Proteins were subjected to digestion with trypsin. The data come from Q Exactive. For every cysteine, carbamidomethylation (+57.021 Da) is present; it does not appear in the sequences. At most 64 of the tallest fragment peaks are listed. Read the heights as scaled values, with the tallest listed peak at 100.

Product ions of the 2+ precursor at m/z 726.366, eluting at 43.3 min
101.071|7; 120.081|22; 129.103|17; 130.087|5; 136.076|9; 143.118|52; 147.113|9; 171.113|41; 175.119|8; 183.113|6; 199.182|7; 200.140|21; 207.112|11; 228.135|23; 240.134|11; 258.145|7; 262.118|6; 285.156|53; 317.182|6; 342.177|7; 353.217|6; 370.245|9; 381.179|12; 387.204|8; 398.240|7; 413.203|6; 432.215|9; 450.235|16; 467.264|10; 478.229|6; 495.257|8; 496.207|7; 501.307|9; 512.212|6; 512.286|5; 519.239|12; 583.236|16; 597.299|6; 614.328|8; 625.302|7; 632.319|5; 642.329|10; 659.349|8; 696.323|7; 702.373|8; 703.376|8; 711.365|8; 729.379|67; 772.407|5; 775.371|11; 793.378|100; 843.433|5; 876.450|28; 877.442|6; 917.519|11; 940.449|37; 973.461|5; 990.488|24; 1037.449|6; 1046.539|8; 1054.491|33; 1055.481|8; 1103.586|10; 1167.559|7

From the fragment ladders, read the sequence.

The precursor ion at m/z 726.366 carries charge 2+, so its neutral mass is 1450.717 Da.

y-ion ladder, read starting at the C-terminus, from H2O plus a proton (19.018):
y1 147.113: +128.095 = K
y3 381.179: +234.066 = possibly M(+15.99) + S (order not shown)
y4 496.207: +115.028 = D
y5 583.236: +87.029 = S
y6 696.323: +113.087 = L/I
y7 793.378: +97.055 = P
y8 940.449: +147.071 = F
y9 1054.491: +114.042 = N
y10 1167.559: +113.068 = L/I
The gap from the last y ion to the whole peptide (MH+) is 284.17, which corresponds to possibly Q + R (order not shown)

Take a proton (1.007) as the start and read the b series from the N-terminus:
b2 171.113: +170.106 = possibly A + V, or G + L/I (order not shown)
b3 285.156: +114.043 = N
b4 398.240: +113.084 = L/I
b5 512.286: +114.046 = N
b6 659.349: +147.063 = F

Combined: [170.106]NLNFPLSD[234.066]K. These steps give only the mass of each gap. L is written for L/I.

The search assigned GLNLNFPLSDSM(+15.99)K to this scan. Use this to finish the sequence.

Gap 170.106 -> GL (170.106)
Gap 234.066 -> SM(+15.99) (234.067)
Whole peptide: calculated 1450.713 Da, measured 1450.717.

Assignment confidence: very high
Fragment matches: imm(F) at 120.081, y1-H2O at 129.103, y1-NH3 at 130.087, a2 at 143.118, y1 at 147.113, b2 at 171.113, internal LN-CO at 200.140, internal LN at 228.135, internal NF at 262.118, b3 at 285.156, y3-CH4SO at 317.182, internal NLN at 342.177, a4 at 370.245, y3 at 381.179, b4 at 398.240, internal PLSD at 413.203, b5-NH3 at 495.257, y4 at 496.207, b5 at 512.286, y9-NH3 2+ at 519.239, y5 at 583.236, b6-NH3 at 642.329, b6 at 659.349, y6 at 696.323, y7-CH4SO at 729.379, y7-H2O at 775.371, y7 at 793.378, y8-CH4SO at 876.450, y8 at 940.449, y9-CH4SO at 990.488, y9-NH3 at 1037.449, y9 at 1054.491, y10 at 1167.559